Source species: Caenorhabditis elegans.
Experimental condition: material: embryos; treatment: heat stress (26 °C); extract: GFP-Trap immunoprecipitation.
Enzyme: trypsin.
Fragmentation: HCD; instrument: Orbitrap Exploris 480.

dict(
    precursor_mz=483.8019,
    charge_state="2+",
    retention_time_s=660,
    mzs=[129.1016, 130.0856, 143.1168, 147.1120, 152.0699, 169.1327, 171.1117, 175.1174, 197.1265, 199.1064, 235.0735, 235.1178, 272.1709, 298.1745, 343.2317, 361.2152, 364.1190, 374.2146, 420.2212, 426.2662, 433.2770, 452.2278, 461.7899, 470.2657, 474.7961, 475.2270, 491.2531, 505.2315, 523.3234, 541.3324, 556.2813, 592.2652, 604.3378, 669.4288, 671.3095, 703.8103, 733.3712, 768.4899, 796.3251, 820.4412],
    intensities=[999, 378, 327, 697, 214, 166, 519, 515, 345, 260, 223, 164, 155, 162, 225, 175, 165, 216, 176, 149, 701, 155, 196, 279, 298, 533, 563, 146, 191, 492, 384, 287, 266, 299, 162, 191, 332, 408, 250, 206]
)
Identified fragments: 129.1016 y1-H2O | 130.0856 y1-NH3 | 147.1120 y1 | 171.1117 a2 | 199.1064 b2 | 298.1745 b3 | 343.2317 y3 | 361.2152 b7++ | 426.2662 b4 | 433.2770 y8++ | 474.7961 prec-H2O++ | 523.3234 b5 | 541.3324 y5 | 669.4288 y6 | 768.4899 y7
Call: TPVKPTPVK
Confidence: secure
Formula: C45H79N11O12 | Calculated mass: 965.5910 Da | Precursor mass error: -1.8 ppm | Intensity explained: 47% | Source protein: Nucleolar protein dao-5 (dao-5, Q9XVS4) | Species: Caenorhabditis elegans | Measured neutral mass: 965.589 Da